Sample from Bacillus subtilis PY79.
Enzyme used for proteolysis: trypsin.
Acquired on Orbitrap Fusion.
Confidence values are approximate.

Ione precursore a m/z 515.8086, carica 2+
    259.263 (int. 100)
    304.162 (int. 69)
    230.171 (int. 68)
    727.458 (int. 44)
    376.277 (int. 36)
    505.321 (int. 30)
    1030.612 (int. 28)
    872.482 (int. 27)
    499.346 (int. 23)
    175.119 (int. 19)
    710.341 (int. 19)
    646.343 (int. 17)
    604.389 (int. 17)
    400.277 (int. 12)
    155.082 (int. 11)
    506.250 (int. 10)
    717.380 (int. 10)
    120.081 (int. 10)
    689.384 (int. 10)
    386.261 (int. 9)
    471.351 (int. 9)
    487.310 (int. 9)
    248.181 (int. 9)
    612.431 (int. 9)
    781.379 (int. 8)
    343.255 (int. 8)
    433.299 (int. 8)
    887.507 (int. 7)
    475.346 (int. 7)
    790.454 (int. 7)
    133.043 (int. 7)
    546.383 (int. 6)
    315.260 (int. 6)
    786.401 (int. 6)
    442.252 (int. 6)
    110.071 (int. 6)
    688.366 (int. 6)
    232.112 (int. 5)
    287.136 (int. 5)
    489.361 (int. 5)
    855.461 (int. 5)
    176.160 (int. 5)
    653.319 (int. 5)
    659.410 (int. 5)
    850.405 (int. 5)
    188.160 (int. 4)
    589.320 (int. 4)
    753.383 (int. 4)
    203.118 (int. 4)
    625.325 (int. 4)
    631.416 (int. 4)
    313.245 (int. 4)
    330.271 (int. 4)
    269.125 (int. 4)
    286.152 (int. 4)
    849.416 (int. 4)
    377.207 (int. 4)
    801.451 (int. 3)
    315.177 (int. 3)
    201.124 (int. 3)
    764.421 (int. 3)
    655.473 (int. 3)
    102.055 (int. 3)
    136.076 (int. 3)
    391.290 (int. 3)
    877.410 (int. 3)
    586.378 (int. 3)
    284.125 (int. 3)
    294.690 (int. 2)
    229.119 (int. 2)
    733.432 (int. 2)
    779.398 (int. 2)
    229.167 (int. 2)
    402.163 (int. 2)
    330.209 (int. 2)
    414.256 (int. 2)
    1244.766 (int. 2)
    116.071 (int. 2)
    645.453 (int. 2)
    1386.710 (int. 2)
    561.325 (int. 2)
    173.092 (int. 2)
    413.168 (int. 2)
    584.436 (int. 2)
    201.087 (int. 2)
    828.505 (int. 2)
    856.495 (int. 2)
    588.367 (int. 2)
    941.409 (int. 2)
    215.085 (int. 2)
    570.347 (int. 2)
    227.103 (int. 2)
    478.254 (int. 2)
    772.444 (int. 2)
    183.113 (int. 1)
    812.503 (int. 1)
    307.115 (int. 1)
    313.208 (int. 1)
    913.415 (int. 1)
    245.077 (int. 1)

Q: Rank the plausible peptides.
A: [+229.1629]-LGVIDER
Assignment confidence: 99%

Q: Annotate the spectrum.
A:
175.12	y1 +R
304.16	y2 +E
688.37	y6
343.26	b1 +[+229.1629]-L
400.28	b2 +G
499.35	b3 +V
612.43	b4 +I
727.46	b5 +D
856.50	b6 +E
286.15	y2-H2O
287.14	y2-NH3
402.16	y3-NH3
315.26	a1
471.35	a3
584.44	a4
828.51	a6
1030.61	prec
102.06	Imm-E
230.17	intact tag

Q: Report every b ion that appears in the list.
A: b1, b2, b3, b4, b5 and b6.

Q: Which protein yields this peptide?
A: Prephenate dehydrogenase (tyrA, A3F3G2), residues 49 to 55.

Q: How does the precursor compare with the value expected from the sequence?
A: Referenced to the computed m/z of 515.8084, the error is +0.5 ppm.

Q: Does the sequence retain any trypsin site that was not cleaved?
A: No missed sites.